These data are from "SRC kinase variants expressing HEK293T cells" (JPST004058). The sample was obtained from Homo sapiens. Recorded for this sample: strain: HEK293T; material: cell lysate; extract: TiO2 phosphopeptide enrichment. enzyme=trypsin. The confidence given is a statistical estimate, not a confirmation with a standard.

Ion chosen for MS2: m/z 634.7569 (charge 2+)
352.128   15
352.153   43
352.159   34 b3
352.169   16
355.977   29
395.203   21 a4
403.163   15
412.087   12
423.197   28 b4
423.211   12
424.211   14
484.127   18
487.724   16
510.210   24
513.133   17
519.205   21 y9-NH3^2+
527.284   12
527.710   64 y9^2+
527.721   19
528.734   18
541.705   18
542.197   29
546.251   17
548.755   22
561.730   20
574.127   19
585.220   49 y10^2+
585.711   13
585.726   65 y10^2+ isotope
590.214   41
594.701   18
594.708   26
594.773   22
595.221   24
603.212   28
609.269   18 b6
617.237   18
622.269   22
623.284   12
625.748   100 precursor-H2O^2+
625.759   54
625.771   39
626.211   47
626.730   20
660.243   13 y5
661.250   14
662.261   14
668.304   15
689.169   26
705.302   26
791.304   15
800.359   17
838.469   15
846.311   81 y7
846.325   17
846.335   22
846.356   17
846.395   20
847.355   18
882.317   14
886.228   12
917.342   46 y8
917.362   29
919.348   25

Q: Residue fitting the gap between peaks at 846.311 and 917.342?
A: The gap amounts to 71.031; the matching residue is alanine (A) at residue mass 71.037.

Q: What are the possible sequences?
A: VDHAGEY[+79.9663]GANR (confident)